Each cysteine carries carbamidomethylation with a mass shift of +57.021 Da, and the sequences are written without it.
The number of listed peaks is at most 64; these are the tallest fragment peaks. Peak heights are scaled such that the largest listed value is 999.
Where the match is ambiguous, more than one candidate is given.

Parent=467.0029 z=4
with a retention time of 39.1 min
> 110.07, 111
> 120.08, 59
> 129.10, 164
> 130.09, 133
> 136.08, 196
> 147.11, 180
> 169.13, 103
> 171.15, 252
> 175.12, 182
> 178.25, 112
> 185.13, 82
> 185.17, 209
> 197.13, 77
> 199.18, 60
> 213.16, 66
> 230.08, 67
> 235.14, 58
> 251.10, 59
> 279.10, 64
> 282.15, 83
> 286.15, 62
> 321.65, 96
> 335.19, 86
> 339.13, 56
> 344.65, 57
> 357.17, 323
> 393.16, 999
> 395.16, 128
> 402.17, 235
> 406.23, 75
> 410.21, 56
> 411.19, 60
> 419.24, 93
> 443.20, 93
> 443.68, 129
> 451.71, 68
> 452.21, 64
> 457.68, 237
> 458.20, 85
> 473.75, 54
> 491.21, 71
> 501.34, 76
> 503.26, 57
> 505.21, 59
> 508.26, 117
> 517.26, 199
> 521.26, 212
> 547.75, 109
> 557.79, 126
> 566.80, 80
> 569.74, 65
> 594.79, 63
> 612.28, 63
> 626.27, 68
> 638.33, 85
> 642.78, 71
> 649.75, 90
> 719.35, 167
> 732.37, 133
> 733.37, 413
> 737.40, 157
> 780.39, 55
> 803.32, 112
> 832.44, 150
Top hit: IVHGGTFPHSVLVDASTK (90%)
Mods: none; Formula: C84H133N23O25; Mass error: -1.0 ppm; Matched intensity: 23%; Protein: Acetate kinase (ackA, Q2RJY3); Protein positions: 92-109; Organism: Moorella thermoacetica; Observed mass: 1863.982 Da; Order taken from the database: I1-V2, H3-H9, L12-V13, S16-T17
Peaks accounted for:
147.11,y1 +K
335.19,y3 +ST
406.23,y4 +A
521.26,y5 +D
213.16,b2 +IV
473.75,b9 2+
517.26,b10 2+ +S
566.80,b11 2+ +V
129.10,y1-H2O
130.09,y1-NH3
508.26,b10-H2O 2+
557.79,b11-H2O 2+
185.17,a2
110.07,H immonium
120.08,F immonium

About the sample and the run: The sample under study is from Moorella thermoacetica ATCC 39073. Proteins extracted with 1% SDS and 8 M urea, sonicated, trypsin digested, C18 spin column cleanup; EASY-nano-LC 1200 coupled to Orbitrap Fusion Lumos, DDA, label-free. Sample conditions: strain: ATCC 39073. The proteins were cleaved with trypsin. Acquired on Orbitrap Fusion Lumos with HCD.